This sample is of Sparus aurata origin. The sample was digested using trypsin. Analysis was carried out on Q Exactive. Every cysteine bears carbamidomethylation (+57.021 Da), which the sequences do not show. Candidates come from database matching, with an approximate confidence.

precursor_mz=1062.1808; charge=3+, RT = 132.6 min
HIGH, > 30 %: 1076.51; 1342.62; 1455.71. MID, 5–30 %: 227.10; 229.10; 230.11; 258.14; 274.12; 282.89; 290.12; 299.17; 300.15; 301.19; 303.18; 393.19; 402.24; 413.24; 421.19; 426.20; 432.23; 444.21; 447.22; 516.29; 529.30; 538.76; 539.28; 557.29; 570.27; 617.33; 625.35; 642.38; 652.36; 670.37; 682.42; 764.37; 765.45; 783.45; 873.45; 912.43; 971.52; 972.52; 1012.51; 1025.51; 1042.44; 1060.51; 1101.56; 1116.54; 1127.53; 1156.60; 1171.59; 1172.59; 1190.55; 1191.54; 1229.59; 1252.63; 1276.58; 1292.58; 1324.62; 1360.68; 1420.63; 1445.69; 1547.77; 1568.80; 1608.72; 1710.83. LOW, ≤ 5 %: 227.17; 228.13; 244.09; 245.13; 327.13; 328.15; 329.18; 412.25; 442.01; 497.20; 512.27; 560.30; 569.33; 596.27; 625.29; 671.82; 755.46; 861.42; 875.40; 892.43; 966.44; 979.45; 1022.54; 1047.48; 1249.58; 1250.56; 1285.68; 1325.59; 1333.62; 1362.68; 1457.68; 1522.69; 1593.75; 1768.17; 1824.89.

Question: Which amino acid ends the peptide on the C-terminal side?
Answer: The residue is arginine (R).

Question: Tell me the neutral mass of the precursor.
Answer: The calculation (m/z − 1.00728) × 3 returns 3183.521 Da.

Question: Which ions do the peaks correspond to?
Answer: b(3) (274.12), y(2) (303.18), int PET (328.15), a(4) (393.19), y(3) (402.24), b(4) (421.19), y(4) (516.29), y(9)^2+ (538.76), int PETLE (570.27), y(10)^2+ (596.27), y(5) (617.33), y(6) (764.37), b(8) (861.42), y(7)-NH3 (875.40), y(7) (892.43), y(8) (979.45), y(9)-CH4SO (1012.51), y(9) (1076.51), y(10)-CH4SO (1127.53), y(10) (1191.54), b(12) (1249.58), y(11) (1292.58), y(12) (1420.63), b(14)-H2O (1445.69), y(13)-CH4SO (1457.68), y(14) (1608.72)

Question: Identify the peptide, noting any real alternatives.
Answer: AAMFPETLETGTTILSTQTDPSQM(ox)TNVQR (almost certain, 99%)

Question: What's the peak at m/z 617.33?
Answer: m/z: 617.33 | Ion: y(5) | Description: the last 5 residues (TNVQR), charge 1+

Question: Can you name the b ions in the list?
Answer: b3, b4, b8 and b12.